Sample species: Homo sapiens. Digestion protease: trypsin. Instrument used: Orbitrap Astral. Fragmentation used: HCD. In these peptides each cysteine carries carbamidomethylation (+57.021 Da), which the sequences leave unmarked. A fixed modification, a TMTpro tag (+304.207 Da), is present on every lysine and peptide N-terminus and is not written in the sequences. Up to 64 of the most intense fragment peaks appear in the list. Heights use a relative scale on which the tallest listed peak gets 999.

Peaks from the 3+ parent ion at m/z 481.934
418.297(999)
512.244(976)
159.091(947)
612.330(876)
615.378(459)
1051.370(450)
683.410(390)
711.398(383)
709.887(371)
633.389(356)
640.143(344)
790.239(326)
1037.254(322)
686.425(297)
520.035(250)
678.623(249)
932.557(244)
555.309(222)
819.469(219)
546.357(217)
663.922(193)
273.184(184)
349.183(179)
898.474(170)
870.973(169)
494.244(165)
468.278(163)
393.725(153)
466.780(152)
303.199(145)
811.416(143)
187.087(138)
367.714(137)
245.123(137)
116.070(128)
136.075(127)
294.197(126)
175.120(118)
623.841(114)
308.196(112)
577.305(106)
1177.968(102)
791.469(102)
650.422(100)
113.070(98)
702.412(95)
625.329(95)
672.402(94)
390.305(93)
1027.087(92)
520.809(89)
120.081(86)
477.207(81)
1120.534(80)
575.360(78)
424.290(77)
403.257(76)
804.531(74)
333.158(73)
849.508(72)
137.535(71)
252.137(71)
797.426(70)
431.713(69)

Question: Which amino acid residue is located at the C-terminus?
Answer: Arginine, i.e. R.

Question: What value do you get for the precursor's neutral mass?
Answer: 1442.780 Da, found by subtracting 1.00728 from the m/z and multiplying the difference by 3.

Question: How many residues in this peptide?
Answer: 9 amino acid residues.

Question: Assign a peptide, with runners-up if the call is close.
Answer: LQSWLYSSR
Reliability: almost certain, 99%
Alternatives: none found

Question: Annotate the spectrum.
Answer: b1 (418.297); y4 (512.244); immonium W (159.091); b3-H2O (615.378); b3 (633.389); b5 (932.557); b4 (819.469); b2 (546.357); y3 (349.183); y4-H2O (494.244); y6 (811.416); y2-NH3 (245.123); immonium Y (136.075); y1 (175.120); a4 (791.469); y5 (625.329); a1 (390.305)

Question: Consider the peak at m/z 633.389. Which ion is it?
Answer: The signal at m/z 633.389 is annotated b3: the first 3 residues (LQS), charge 1+.

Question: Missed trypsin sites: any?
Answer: No missed sites.